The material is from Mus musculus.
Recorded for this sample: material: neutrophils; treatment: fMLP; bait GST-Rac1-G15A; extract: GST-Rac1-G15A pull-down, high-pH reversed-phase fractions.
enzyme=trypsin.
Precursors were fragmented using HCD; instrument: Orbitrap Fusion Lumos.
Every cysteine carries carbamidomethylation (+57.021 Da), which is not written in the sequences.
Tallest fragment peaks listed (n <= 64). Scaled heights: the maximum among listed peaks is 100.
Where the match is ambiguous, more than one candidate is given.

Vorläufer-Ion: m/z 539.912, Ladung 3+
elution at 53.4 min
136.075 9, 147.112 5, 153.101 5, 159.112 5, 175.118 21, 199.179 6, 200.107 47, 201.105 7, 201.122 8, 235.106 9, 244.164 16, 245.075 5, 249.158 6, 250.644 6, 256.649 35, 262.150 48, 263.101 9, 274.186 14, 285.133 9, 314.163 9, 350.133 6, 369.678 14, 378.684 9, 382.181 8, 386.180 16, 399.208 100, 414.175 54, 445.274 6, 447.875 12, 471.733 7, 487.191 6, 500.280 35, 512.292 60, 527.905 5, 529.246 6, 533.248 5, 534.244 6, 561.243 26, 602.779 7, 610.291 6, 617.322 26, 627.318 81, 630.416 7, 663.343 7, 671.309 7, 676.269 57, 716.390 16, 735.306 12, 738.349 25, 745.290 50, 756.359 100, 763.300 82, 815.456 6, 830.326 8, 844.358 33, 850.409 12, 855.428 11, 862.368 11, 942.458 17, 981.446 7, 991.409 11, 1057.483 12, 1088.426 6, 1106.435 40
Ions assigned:
ion	m/z
y1	175.118
y3 2+	200.107
internal-FD-CO	235.106
internal-ED	245.075
y4 2+	256.649
y2	262.150
internal-FD	263.101
internal-FH	285.133
y5 2+	314.163
internal-FDS	350.133
y6-H2O 2+	369.678
y6 2+	378.684
y3-NH3	382.181
a3	386.180
y3	399.208
b3	414.175
y11 3+	447.875
y8 2+	471.733
internal-HFDS	487.191
y4	512.292
y9 2+	529.246
a4	533.248
b4	561.243
y10 2+	602.779
y5-NH3	610.291
y5	627.318
y11 2+	671.309
b5	676.269
a6	735.306
y6-H2O	738.349
b6-H2O	745.290
y6	756.359
b6	763.300
b7-H2O	844.358
y7	855.428
b7	862.368
y8	942.458
b8	991.409
y9	1057.483
b9-H2O	1088.426
b9	1106.435
Proposed sequence: (fo)-TFHFDSVEDIHSR (fairly confident, 85%) / T(fo)FHFDSVEDIHSR (doubtful, 5%)
PTMs: formylation on the N-terminus
Elemental formula: C71H100N20O24
Cleavages seen: 11 of 12
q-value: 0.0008
Protein's organism: Mus musculus
Neutral mass: 1616.714 Da
Order taken from the database: T1-F2